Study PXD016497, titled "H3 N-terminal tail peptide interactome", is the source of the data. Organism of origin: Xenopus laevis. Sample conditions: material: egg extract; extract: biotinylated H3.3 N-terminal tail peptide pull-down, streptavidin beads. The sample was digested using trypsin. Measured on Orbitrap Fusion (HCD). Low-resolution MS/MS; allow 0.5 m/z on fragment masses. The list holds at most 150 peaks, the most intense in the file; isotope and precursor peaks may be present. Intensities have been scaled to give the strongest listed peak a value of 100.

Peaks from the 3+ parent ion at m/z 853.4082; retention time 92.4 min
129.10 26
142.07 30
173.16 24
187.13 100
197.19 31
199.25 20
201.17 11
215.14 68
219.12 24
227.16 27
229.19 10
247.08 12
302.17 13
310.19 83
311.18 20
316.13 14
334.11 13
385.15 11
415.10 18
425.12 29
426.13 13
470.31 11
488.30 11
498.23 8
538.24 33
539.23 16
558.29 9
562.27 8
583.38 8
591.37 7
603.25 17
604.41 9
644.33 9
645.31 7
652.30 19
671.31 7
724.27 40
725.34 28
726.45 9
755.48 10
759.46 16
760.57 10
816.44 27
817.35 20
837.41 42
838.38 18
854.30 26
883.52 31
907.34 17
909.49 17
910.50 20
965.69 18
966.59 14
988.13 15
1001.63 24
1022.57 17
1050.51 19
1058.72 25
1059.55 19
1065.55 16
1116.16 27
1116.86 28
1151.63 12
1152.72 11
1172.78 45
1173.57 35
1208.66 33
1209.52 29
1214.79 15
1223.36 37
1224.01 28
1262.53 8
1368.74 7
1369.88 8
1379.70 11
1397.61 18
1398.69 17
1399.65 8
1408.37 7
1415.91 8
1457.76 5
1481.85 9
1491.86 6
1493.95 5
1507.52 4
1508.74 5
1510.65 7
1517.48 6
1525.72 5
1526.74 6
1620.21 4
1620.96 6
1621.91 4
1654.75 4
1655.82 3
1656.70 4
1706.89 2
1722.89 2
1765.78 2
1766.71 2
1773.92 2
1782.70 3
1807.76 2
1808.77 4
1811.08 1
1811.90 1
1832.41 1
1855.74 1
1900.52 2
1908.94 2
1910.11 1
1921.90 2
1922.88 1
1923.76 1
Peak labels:
- 310.19: y2+
- 425.12: y3+
- 538.24: y4+
- 724.27: y5+
- 837.41: y6+
- 1050.51: y8+
- 1397.61: y11+
- 1525.72: y12+
- 1654.75: y13+
- 1782.70: y14+
- 965.69: y15++
- 644.33: y15+++
- 1172.78: y19++
- 1223.36: y20++
- 215.14: b2+
- 558.29: b5+
- 1379.70: b12+
- 129.10: y1-H2O+
- 1765.78: y14-NH3+
- 187.13: a2+
- 1058.72: y17++ or b18-H2O++
- 1116.16: y18++ or b19-H2O++
- 838.38: y6+ M+1
- 1398.69: y11+ M+1
- 1526.74: y12+ M+1
- 1655.82: y13+ M+1
- 1766.71: y14-NH3+ M+1
Assignment: ITLDDAFQEKCDENVLWLDYK
Conf.: 99%
PTMs: none; Formula: C115H172N26O38S; Precursor mass error: -0.7 ppm; Cleavages seen: 15 of 20; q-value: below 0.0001; Observed mass: 2557.203 Da